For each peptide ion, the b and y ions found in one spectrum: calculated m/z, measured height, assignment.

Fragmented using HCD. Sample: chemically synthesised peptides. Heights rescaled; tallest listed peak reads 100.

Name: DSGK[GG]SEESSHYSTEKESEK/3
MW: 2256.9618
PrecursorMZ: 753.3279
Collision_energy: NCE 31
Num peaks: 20
147.1128 4 y1
203.0663 5 b2
363.1874 5 y3
492.2300 4 y4
502.2256 11 b4
550.7590 3 y9²⁺
579.7365 5 b10²⁺
619.2884 6 y10²⁺
620.3250 4 y5
661.2682 3 b11²⁺
662.8044 3 y11²⁺
706.3204 13 y12²⁺
770.8417 14 y13²⁺
835.3630 15 y14²⁺
850.4153 4 y7
878.8790 100 y15²⁺
937.4473 13 y8
999.9480 7 y16²⁺
1028.4587 14 y17²⁺
1100.5106 13 y9

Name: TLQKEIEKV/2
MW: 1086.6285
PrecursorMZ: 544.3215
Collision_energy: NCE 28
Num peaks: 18
118.0863 9 y1
215.1390 57 b2
246.1812 49 y2
343.1976 14 b3
357.2133 10 b6²⁺
375.2238 12 y3
437.2556 37 y7²⁺
471.2926 10 b4
485.7820 25 b8²⁺
488.3079 10 y4
493.7977 32 y8²⁺
600.3351 21 b5
617.3505 21 y5
713.4192 33 b6
745.4454 45 y6
842.4618 76 b7
873.5040 100 y7
970.5568 9 b8

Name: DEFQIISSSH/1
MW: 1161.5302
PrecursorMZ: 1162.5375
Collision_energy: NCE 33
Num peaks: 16
156.0768 57 y1
243.1088 30 y2
245.0768 49 b2
330.1408 28 y3
392.1452 46 b3
417.1729 83 y4
520.2038 100 b4
530.2569 55 y5
633.2878 63 b5
643.3409 18 y6
746.3719 11 b6
771.3995 4 y7
833.4039 3 b7
918.4680 4 y8
920.4360 2 b8
1047.5105 2 y9

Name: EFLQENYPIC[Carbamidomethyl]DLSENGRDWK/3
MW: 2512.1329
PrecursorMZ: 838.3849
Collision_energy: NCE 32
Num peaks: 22
147.1128 13 y1
277.1183 79 b2
333.1921 68 y2
390.2024 11 b3
518.2609 3 b4
552.7753 6 y9²⁺
610.2888 5 y10²⁺
661.3416 13 y5
690.3041 27 y11²⁺
746.8461 3 y12²⁺
775.3846 24 y6
795.3725 100 y13²⁺
876.9041 32 y14²⁺
904.4272 10 y7
933.9256 18 y15²⁺
991.4592 31 y8
998.4469 27 y16²⁺
1062.4762 10 y17²⁺
1104.5432 26 y9
1219.5702 15 y10
1379.6008 21 y11
1589.7377 16 y13

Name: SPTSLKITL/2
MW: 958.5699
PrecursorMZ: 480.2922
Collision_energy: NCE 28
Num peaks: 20
132.1019 30 y1
185.0921 51 b2
233.1496 42 y2
286.1397 11 b3
337.7260 2 y6²⁺
346.2336 3 y3
364.2211 2 b7²⁺
373.1718 6 b4
388.2498 5 y7²⁺
414.7449 13 b8²⁺
436.7762 100 y8²⁺
474.3286 19 y4
486.2558 8 b5
587.4127 19 y5
614.3508 10 b6
674.4447 36 y6
727.4349 19 b7
775.4924 40 y7
828.4825 14 b8
872.5452 2 y8

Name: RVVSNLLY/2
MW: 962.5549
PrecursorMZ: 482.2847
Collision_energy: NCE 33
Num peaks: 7
182.0812 32 y1
295.1652 8 y2
355.2452 3 b3
442.2773 2 b4
556.3202 76 b5
669.4042 100 b6
782.4883 29 b7

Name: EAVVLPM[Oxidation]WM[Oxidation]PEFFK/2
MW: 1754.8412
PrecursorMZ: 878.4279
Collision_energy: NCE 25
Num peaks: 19
147.1128 2 y1
201.0870 11 b2
294.1812 4 y2
300.1554 36 b3
399.2238 44 b4
441.2496 3 y3
512.3079 25 b5
622.7776 52 y9²⁺
667.3450 14 y5
679.3196 19 y10²⁺
728.8538 4 y11²⁺
778.3880 2 y12²⁺
814.3804 3 y6
1000.4597 4 y7
1089.5107 3 b9
1147.4951 2 y8
1244.5479 100 y9
1357.6320 17 y10
1456.7003 5 y11